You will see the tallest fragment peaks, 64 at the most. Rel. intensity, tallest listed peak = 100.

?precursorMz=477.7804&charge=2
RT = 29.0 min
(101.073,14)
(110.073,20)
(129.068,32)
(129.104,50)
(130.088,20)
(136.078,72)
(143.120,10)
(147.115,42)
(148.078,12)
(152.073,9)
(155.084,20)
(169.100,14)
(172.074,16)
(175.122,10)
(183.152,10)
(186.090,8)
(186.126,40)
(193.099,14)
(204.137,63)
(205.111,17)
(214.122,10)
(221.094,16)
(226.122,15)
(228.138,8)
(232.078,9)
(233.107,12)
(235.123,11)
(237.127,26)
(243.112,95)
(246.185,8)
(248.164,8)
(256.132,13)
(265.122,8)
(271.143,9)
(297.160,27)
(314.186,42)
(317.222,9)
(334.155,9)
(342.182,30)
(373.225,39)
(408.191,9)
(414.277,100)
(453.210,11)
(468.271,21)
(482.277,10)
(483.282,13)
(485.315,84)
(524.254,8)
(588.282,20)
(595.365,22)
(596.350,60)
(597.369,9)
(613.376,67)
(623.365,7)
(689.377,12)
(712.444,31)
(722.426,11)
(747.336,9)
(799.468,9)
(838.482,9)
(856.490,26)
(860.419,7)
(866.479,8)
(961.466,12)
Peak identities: y(1) = 147.115 | y(2) = 204.137 | y(3) = 317.222 | y(4) = 414.277 | y(5) = 485.315 | y(6) = 613.376 | y(7) = 712.444 | b(2) = 129.068 | b(3) = 243.112 | b(4) = 342.182 | y(1)-H2O = 129.104 | y(1)-NH3 = 130.088 | y(2)-H2O = 186.126 | y(6)-NH3 = 596.350 | y(9)-NH3 = 866.479 | b(6)-NH3 = 524.254 | a(2) = 101.073 | a(4) = 314.186 | int(AP) = 169.100 | int(GN) = 172.074 | int(NV) = 214.122 | int(VQ) = 228.138 | int(GNV) = 271.143 | int(QAP) = 297.160
Plausible peptides:
#1 AGNVQAPIGK 99%
Molecular formula: C41H71N13O13 | Share of listed intensity explained: 60% | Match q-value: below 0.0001 | Measured neutral mass: 953.546 Da

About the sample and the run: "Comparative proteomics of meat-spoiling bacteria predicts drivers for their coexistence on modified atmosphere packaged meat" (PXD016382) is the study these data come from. Sample details: material: bacterial cells; medium: meat simulation medium; time: exponential growth phase. Protease for the digest: trypsin. The peptide ions were fragmented by HCD; the mass spectrometer was Q Exactive HF-X.